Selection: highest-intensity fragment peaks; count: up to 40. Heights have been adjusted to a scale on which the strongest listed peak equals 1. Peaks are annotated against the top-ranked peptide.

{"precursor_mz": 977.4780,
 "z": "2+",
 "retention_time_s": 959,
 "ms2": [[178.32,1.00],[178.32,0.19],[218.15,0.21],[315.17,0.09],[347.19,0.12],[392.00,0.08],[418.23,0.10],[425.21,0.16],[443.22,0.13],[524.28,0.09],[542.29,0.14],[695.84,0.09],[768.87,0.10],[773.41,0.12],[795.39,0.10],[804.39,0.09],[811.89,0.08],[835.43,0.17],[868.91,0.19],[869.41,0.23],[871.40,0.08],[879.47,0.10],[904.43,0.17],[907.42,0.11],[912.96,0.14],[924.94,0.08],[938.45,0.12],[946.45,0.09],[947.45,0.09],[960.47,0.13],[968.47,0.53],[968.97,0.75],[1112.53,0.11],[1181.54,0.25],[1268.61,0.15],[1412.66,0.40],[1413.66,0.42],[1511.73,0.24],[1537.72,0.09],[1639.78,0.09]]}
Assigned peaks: [(218.15, "y2 +AK"), (347.19, "y3 +E"), (418.23, "y4 +A"), (773.41, "y7 +QVQ"), (1112.53, "y10 +TTD(na)"), (1268.61, "y12 +GV"), (1412.66, "y14 +GS"), (1511.73, "y15 +V"), (1639.78, "y16 +Q"), (912.96, "y18++ +GK"), (315.17, "b3 +EGK"), (443.22, "b4 +Q"), (542.29, "b5 +V"), (1181.54, "b12"), (768.87, "b15++ +QVQ"), (804.39, "b16++ +A"), (868.91, "b17++ +E"), (904.43, "b18++ +A"), (811.89, "y16-NH3++"), (425.21, "b4-H2O"), (524.28, "b5-H2O"), (695.84, "b14-H2O++"), (968.47, "parent-H2O++"), (968.97, "parent-NH3++"), (869.41, "b17++ iso1"), (1413.66, "y14 iso1")]
Call: EGKQVGSGVTTDQVQAEAK with a sodium ion in place of a proton (+21.982 Da) (unlocalised)
P(correct): 90%
Measured neutral mass: 1952.941 Da

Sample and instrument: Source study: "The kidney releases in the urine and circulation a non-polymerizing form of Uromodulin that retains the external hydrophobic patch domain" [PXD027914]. Sample origin: Homo sapiens. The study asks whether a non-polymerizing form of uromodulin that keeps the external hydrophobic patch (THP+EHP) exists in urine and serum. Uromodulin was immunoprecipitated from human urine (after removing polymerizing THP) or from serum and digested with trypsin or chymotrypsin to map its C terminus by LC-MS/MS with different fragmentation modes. The sample: method: Orbitrap Fusion Lumos, trypsin digest, EThcD. The digesting enzyme was trypsin. Peptide fragmentation: HCD.